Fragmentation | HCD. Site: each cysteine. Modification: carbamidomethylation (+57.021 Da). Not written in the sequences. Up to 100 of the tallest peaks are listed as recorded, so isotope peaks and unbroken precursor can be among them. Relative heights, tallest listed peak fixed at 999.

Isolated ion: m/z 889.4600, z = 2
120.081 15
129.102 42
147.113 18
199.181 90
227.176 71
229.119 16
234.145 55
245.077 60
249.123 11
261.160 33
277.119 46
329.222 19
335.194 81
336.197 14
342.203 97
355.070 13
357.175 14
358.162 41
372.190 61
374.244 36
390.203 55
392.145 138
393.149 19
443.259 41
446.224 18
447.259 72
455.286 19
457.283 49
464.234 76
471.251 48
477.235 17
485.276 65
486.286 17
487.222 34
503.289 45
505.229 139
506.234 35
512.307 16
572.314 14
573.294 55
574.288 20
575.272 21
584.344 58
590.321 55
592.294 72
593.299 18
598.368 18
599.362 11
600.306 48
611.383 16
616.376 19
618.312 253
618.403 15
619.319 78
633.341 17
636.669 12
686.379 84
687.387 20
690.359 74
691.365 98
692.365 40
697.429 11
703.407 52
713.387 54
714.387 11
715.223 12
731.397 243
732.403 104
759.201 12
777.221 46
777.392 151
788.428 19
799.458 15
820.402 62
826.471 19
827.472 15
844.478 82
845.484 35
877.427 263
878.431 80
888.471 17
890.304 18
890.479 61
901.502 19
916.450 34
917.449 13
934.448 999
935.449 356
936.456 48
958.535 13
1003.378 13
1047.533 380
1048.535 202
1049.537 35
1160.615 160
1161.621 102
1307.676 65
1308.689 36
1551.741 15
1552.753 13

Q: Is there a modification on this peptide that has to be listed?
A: No, there is none to report.

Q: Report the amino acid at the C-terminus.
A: Lysine, i.e. K.

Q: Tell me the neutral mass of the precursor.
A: 1776.905 Da, from (m/z − 1.00728) × 2.

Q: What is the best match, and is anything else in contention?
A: ILDEFLLGGEVQETSK
Reliability: very high, 99%
Competing matches: none

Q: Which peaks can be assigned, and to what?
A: [(120.081, "immonium F"), (129.102, "y1-H2O"), (147.113, "y1"), (199.181, "a2"), (227.176, "b2"), (229.119, "LD internal"), (234.145, "y2"), (245.077, "DE internal"), (249.123, "EF-CO internal"), (261.160, "FL internal"), (277.119, "EF internal"), (335.194, "y3"), (336.197, "y3+i"), (342.203, "b3"), (357.175, "EVQ internal"), (358.162, "LDE internal"), (372.190, "EFL-H2O internal"), (374.244, "FLL internal"), (390.203, "EFL internal"), (392.145, "DEF internal"), (393.149, "DEF internal+i"), (446.224, "y4-H2O"), (464.234, "y4"), (471.251, "b4"), (503.289, "EFLL internal"), (505.229, "LDEF internal"), (506.234, "LDEF internal+i"), (574.288, "y5-H2O"), (575.272, "y5-NH3"), (590.321, "a5"), (592.294, "y5"), (593.299, "y5+i"), (600.306, "b5-H2O"), (618.312, "b5"), (619.319, "b5+i"), (691.365, "y6"), (692.365, "y6+i"), (703.407, "a6"), (713.387, "b6-H2O"), (714.387, "b6-H2O+i"), (731.397, "b6"), (732.403, "b6+i"), (820.402, "y7"), (826.471, "b7-H2O"), (827.472, "b7-H2O+i"), (844.478, "b7"), (845.484, "b7+i"), (877.427, "y8"), (878.431, "y8+i"), (901.502, "b8"), (934.448, "y9"), (935.449, "y9+i"), (936.456, "y9+2i"), (958.535, "b9"), (1047.533, "y10"), (1048.535, "y10+i"), (1049.537, "y10+2i"), (1160.615, "y11"), (1161.621, "y11+i"), (1307.676, "y12"), (1308.689, "y12+i"), (1551.741, "y14"), (1552.753, "y14+i")]